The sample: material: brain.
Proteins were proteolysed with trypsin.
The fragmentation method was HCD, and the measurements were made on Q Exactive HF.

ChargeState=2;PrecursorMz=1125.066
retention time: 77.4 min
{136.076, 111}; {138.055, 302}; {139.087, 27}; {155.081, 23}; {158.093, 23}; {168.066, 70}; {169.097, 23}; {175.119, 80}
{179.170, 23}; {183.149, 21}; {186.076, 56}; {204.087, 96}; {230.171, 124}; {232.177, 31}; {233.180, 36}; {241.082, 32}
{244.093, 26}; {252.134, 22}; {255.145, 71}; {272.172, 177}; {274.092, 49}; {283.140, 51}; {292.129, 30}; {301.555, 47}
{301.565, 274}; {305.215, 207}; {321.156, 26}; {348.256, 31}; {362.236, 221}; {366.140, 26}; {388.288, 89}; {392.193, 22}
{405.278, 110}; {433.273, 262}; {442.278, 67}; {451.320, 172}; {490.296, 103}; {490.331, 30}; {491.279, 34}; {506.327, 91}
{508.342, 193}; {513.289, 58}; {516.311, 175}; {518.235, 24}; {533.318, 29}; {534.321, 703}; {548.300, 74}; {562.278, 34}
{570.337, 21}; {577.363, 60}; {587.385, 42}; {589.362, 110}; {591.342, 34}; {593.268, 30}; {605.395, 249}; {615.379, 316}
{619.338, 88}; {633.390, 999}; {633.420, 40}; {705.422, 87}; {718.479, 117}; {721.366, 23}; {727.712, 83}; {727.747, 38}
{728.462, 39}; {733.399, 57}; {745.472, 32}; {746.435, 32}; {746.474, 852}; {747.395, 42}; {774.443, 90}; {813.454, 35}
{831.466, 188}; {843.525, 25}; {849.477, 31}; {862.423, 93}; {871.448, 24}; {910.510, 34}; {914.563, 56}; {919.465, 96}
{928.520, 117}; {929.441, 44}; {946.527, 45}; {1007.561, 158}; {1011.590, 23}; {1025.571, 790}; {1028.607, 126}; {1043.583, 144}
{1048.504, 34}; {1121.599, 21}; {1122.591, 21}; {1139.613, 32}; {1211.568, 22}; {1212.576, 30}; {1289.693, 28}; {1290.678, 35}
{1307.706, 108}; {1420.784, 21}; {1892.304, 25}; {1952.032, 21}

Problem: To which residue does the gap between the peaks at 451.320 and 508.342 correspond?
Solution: Measured gap 57.022 versus residue mass 57.021: a match to glycine (G).

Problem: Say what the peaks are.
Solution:
155.081,int. PG
169.097,int. PA
252.134,int. PPG
283.140,int. PAN
305.215,cleaved tag
362.236,b1
405.278,a2
433.273,b2
451.320,y1
490.331,y2-H2O
506.327,a3
508.342,y2
516.311,b3-H2O
534.321,b3
562.278,y9-H3PO4(2+)
577.363,y3-H3PO4
605.395,a4
615.379,b4-H2O
633.390,b4
705.422,y5-H3PO4
718.479,a5
728.462,b5-H2O
746.474,b5
843.525,b6
914.563,b7
929.441,y7-H3PO4
1011.590,b8-NH3
1028.607,b8

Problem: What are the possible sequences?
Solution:
* [+304.2071]-GATVLPANPPGS[+79.9663]AGS[+79.9663]GK[+304.2071]: 99%